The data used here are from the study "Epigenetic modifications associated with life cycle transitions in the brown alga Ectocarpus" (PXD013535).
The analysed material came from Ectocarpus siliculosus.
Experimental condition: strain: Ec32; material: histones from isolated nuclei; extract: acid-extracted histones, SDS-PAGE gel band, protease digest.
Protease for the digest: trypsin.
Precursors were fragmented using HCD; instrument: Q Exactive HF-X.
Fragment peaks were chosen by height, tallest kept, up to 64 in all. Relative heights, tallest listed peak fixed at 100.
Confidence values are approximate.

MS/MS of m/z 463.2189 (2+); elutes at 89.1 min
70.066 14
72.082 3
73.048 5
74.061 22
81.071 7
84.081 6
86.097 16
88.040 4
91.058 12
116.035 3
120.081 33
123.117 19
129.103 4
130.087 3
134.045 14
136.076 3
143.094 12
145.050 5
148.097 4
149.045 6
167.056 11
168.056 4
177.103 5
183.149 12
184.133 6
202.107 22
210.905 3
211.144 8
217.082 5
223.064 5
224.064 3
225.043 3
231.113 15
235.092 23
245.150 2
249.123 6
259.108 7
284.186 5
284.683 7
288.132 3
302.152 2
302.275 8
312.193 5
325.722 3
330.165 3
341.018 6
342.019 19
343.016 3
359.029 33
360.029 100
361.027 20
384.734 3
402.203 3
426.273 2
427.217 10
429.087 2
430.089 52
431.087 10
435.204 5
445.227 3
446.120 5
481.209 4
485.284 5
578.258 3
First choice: EFGFPLTD
Estimated probability: 0.98
Other contenders: none close
Elemental formula: C44H60N8O14
Error: +0.4 ppm
Cleavages seen: 4 of 7
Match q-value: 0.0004
Source protein: 50S ribosomal protein L5, chloroplastic (rpl5, D1J740)
Residues: 180-187
Stretches of unproven order: E1-F4
Ion assignments: imm. F (120.081), y2 (235.092), imm. T (74.061), imm. L/I (86.097), imm. P (70.066), y1 (134.045), y4-18 (427.217), b2-18 (259.108), a2 (249.123), int(PLT) (312.193), y2-18 (217.082), imm. D (88.040), b4 (481.209), y4 (445.227), y1-18 (116.035), y3-18 (330.165), b5 (578.258), int(GFP) (302.152)